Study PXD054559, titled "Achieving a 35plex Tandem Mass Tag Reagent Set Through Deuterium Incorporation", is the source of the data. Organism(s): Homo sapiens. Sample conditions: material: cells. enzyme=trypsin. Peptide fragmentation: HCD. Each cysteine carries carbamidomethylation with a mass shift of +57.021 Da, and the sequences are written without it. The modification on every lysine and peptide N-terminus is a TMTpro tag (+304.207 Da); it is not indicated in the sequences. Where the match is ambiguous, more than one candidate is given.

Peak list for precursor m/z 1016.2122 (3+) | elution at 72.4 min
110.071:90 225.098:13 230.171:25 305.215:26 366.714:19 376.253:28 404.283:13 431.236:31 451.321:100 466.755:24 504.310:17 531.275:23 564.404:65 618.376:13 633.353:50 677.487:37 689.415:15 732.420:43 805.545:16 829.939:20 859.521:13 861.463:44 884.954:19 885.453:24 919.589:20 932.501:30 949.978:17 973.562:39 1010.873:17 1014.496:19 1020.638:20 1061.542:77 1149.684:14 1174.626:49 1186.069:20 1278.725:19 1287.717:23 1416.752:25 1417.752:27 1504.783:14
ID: AQEVEAELLESHQEETNQLLK
Certainty: 99%
Next best: none in contention
Intensity explained: 73%
Bond coverage: 18 of 20
Observed mass: 3045.615 Da
Order not shown by the fragments: S11-Q13
Peak labels:
- 110.07: H immonium
- 225.10: internal SH
- 305.22: intact tag
- 376.25: b1
- 451.32: y1
- 504.31: b2
- 564.40: y2
- 633.35: b3
- 677.49: y3
- 732.42: b4
- 805.55: y4
- 861.46: b5
- 884.95: b13^2
- 885.45: b13^2 13C
- 919.59: y5
- 932.50: b6
- 1020.64: y6
- 1061.54: b7
- 1149.68: y7
- 1174.63: b8
- 1278.73: y8
- 1287.72: b9
- 1416.75: b10
- 1417.75: b10 13C